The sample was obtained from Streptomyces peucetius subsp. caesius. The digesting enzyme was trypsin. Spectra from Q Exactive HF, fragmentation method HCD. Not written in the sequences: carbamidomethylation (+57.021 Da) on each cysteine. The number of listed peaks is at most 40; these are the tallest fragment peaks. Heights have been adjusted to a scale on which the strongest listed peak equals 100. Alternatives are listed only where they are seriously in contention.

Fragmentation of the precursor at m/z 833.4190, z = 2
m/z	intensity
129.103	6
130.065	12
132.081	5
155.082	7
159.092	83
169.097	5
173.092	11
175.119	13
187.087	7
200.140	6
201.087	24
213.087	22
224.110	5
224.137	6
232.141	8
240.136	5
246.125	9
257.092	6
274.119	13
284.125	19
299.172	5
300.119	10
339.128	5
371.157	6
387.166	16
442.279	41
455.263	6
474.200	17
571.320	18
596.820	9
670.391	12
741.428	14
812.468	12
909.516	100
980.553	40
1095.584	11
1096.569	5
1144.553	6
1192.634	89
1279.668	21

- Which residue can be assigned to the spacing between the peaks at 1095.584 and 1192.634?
  That is a gap of 97.050, so it matches proline (P) (residue mass 97.053).

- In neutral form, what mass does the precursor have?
  The neutral mass is 1664.823 Da, from (m/z − 1.00728) × 2.

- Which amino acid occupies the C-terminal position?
  Arginine, written R.

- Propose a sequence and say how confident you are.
  #1 AEWSPDAPAAVEPIGR [almost certain]

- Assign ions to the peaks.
  175.119 [y_1] | 232.141 [y_2] | 442.279 [y_4] | 571.320 [y_5] | 670.391 [y_6] | 741.428 [y_7] | 812.468 [y_8] | 909.516 [y_9] | 455.263 [y_9++] | 980.553 [y_10] | 1095.584 [y_11] | 1192.634 [y_12] | 596.820 [y_12++] | 1279.668 [y_13] | 201.087 [b_2] | 387.166 [b_3] | 474.200 [b_4] | 173.092 [a_2] | 169.097 [int(AP)] | 213.087 [int(PD)] | 240.136 [int(APA)] | 246.125 [int(WS-CO)] | 274.119 [int(WS)] | 284.125 [int(PDA)] | 300.119 [int(SPD)] | 371.157 [int(SPDA)] | 159.092 [Imm-W]

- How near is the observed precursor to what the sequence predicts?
  The expected m/z is 833.4152, making the error +4.6 ppm.

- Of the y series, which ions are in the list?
  y1, y2, y4, y5, y6, y7, y8, y9, y10, y11, y12 and y13.

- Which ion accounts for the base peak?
  Ion: y_9. m/z: 909.516. Corresponds to the last 9 residues (PAAVEPIGR), charge 1+.

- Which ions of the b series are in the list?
  b2, b3 and b4.